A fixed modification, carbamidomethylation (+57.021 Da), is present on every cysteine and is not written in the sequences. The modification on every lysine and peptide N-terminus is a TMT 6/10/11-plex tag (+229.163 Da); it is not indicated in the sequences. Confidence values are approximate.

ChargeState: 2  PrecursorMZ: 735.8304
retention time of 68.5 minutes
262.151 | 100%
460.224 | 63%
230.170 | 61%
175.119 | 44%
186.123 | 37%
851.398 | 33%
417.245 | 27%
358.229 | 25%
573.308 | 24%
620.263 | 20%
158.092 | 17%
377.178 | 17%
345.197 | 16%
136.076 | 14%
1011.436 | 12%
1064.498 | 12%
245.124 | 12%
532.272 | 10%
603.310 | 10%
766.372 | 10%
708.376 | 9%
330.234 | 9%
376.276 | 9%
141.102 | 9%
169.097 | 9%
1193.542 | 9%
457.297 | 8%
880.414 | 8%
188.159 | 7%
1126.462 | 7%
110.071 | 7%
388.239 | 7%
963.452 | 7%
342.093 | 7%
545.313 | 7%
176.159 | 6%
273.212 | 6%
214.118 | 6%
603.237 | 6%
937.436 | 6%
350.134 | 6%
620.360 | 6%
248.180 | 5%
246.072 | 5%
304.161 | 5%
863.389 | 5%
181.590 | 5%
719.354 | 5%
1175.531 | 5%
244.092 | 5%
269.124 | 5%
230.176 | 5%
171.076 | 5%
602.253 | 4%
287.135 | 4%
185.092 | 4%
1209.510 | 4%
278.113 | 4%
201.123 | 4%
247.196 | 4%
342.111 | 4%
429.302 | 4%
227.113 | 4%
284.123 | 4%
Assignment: DDLYDQDDSR
Certainty: 99%
Mods: only the fixed ones; Chemical formula: C57[13C]4H92N15[15N]O26; Matched intensity: 56%; Order taken from the database: Y4-D5, Q6-D7
Assignments: imm(Y) = 136.076, y1-NH3 = 158.092, y1 = 175.119, whole tag = 230.170, int(DQ) = 244.092, y2-NH3 = 245.124, y2 = 262.151, b1 = 345.197, y3 = 377.178, b2 = 460.224, a3 = 545.313, b3 = 573.308, y5-H2O = 602.253, y5-NH3 = 603.237, y5 = 620.263, b5 = 851.398, y8 = 1011.436, y9 = 1126.462, b8 = 1209.510

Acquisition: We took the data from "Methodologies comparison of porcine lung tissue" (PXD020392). Species: Sus scrofa domesticus. Sample conditions: material: lung tissue; tmt mix: control and hydrogen sulfide inhalation lung samples; fraction: fraction 4. Peptides were produced with trypsin as the protease. Fragmentation was carried out by HCD, with Orbitrap Fusion Lumos as the instrument.